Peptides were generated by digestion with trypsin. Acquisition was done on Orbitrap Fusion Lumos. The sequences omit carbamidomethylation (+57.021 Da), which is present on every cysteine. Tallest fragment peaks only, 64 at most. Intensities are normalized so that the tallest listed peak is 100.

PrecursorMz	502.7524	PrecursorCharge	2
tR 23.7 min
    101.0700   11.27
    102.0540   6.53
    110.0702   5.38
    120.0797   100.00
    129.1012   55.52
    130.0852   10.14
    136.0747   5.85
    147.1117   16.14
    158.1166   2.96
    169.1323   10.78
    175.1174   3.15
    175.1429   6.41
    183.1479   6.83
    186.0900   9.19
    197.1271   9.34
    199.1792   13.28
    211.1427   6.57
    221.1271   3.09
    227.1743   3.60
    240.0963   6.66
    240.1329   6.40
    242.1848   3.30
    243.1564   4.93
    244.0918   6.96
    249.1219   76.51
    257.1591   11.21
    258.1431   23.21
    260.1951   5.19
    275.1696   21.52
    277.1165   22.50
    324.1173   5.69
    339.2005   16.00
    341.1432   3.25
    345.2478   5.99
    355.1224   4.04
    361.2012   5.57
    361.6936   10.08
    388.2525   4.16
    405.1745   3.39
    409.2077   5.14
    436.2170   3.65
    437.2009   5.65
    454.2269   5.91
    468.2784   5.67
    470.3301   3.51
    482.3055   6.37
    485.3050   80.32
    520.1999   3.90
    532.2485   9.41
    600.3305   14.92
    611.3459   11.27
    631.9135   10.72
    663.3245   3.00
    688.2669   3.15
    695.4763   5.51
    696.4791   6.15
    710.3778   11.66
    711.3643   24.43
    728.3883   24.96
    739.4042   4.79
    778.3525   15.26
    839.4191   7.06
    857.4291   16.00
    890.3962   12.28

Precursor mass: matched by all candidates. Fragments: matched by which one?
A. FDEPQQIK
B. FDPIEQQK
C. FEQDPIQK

The answer is FEQDPIQK, option C. Matched ions (b and y): 4 for A, 3 for B and 11 for C.

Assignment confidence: very strong, 99%
What each peak is:
101.0700 → immonium Q
102.0540 → immonium E
120.0797 → immonium F
129.1012 → y1-H2O
130.0852 → y1-NH3
147.1117 → y1
183.1479 → int. PI-CO
211.1427 → int. PI
243.1564 → y4++
244.0918 → int. QD
249.1219 → a2
257.1591 → y2-H2O
258.1431 → y2-NH3
275.1696 → y2
277.1165 → b2
339.2005 → int. PIQ
341.1432 → int. QDP
388.2525 → y3
405.1745 → b3
454.2269 → int. QDPI
468.2784 → y4-NH3
485.3050 → y4
520.1999 → b4
600.3305 → y5
710.3778 → y6-H2O
711.3643 → y6-NH3
728.3883 → y6
839.4191 → y7-H2O
857.4291 → y7